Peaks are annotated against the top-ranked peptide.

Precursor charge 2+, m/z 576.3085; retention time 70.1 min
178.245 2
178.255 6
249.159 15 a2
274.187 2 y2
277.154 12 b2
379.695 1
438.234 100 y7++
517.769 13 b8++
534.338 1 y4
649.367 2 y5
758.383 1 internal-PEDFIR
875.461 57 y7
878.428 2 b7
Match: YLPEDFIRV
Conf.: 0.99
Modifications: none
Error: +0.2 ppm
Cleavages seen: 5 of 8
Protein match: Interleukin-1 receptor-associated kinase-like 2 (IRAK2, O43187)
Protein positions: 381-389

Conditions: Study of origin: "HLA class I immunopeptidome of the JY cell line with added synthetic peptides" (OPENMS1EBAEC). Sample species: Homo sapiens. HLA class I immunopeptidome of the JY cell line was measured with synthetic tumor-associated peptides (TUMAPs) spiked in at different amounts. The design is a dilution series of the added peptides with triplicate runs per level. Conditions of this sample: strain: JY cell line. A protease was not used on the sample before the peptides were measured. MS/MS fragmentation: CID.